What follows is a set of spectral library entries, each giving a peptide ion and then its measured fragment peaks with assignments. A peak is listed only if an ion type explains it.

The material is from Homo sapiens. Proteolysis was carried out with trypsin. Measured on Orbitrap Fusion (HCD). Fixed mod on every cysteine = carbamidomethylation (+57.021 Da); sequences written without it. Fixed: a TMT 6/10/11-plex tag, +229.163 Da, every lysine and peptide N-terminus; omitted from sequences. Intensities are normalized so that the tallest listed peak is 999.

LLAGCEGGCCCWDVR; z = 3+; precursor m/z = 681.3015
peak 133.043 I=754 C(cam) immonium
peak 158.093 I=69 y(1)-NH3
peak 159.091 I=136 W immonium
peak 175.118 I=499 y(1)
peak 190.064 I=40 internal GC-CO
peak 218.059 I=55 internal GC
peak 230.170 I=494 cleaved tag
peak 257.160 I=53 y(2)-NH3
peak 274.187 I=999 y(2)
peak 290.081 I=41 internal CE
peak 315.258 I=105 a(1)
peak 321.068 I=120 internal CC
peak 343.253 I=343 b(1)
peak 347.104 I=43 internal GCE
peak 389.213 I=191 y(3)
peak 428.342 I=49 a(2)
peak 456.337 I=471 b(2)
peak 462.143 I=45 internal CWD
peak 527.375 I=447 b(3)
peak 575.292 I=144 y(4)
peak 584.395 I=525 b(4)
peak 622.169 I=50 internal CCWD
peak 716.431 I=230 a(5)
peak 735.320 I=226 y(5)
peak 744.427 I=249 b(5)
peak 845.475 I=81 a(6)
peak 873.473 I=137 b(6)
peak 895.353 I=289 y(6)
peak 930.487 I=93 b(7)
peak 987.502 I=96 b(8)
peak 1055.382 I=87 y(7)
peak 1112.400 I=82 y(8)
peak 1169.420 I=169 y(9)
peak 1298.463 I=38 y(10)
Confidence: 99%